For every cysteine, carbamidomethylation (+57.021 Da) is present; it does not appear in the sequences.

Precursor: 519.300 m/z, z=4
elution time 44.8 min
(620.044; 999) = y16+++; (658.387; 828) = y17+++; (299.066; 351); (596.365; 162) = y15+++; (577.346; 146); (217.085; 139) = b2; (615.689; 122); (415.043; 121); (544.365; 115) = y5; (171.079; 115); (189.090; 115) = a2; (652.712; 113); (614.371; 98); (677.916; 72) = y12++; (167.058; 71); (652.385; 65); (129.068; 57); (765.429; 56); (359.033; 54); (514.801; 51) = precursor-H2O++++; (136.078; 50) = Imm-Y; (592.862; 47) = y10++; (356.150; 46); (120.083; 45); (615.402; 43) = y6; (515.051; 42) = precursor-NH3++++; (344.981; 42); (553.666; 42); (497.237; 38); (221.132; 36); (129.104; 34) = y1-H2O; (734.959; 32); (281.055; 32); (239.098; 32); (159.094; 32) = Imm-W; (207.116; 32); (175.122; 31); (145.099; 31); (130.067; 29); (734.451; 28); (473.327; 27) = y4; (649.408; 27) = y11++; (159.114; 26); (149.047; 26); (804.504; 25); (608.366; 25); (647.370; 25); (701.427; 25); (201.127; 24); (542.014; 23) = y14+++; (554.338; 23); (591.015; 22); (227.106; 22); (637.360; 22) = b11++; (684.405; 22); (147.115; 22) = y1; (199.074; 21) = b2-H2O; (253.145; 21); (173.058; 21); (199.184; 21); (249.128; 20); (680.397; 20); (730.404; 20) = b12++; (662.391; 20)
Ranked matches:
1) TDAYRLGILRNWAALRGK (confidence 99%)
Elemental formula: C93H152N30O24
Protein's organism: Homo sapiens
Neutral mass: 2073.171 Da
Residues whose order the peaks leave open: R5-L6, L9-N11, L15-G17

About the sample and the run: Origin (species): Homo sapiens. Proteins were proteolysed with trypsin. Fragmented using HCD.